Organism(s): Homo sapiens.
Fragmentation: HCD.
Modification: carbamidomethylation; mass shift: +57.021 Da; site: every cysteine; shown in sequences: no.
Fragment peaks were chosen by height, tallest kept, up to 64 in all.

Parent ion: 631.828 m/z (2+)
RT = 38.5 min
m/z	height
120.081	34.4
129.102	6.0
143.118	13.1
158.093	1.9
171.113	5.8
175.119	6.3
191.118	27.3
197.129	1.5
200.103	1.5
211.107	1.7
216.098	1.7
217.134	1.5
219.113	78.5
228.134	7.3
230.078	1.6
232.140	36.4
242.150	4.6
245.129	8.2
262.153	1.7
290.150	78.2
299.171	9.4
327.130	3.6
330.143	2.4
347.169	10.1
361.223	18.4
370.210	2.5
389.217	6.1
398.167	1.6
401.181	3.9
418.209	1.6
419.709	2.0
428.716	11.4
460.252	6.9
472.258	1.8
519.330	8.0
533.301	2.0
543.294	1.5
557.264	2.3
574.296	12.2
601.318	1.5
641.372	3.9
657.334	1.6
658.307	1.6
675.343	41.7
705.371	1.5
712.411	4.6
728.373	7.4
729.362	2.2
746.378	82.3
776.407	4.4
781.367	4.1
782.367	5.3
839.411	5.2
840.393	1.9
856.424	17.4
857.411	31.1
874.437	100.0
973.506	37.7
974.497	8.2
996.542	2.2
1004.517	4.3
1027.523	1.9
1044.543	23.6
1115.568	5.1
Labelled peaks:
m/z 175.119: y1+
m/z 232.140: y2+
m/z 347.169: y3+
m/z 460.252: y4+
m/z 574.296: y5+
m/z 675.343: y6+
m/z 746.378: y7+
m/z 874.437: y8+
m/z 973.506: y9+
m/z 1044.543: y10+
m/z 219.113: b2+
m/z 290.150: b3+
m/z 389.217: b4+
m/z 158.093: y1-NH3+
m/z 330.143: y3-NH3+
m/z 557.264: y5-NH3+
m/z 657.334: y6-H2O+
m/z 728.373: y7-H2O+
m/z 856.424: y8-H2O+
m/z 857.411: y8-NH3+
m/z 428.716: y8-H2O++
m/z 1027.523: y10-NH3+
m/z 191.118: a2+
m/z 262.153: a3+
m/z 361.223: a4+
m/z 143.118: internal AV-CO
m/z 171.113: internal AV
m/z 200.103: internal QA
m/z 216.098: internal TN
m/z 228.134: internal VQ
m/z 242.150: internal AAV
m/z 299.171: internal AVQ
m/z 370.210: internal AAVQ
m/z 120.081: F immonium
Best candidate: FAAVQATNLDGR
Confidence: 99%
Next best: nothing close
Modifications: none
Chemical formula: C54H87N17O18
Matched intensity: 88%
Backbone bonds with an ion: 10 of 11
Measured neutral mass: 1261.641 Da
Residues the ladder does not order: F1-A2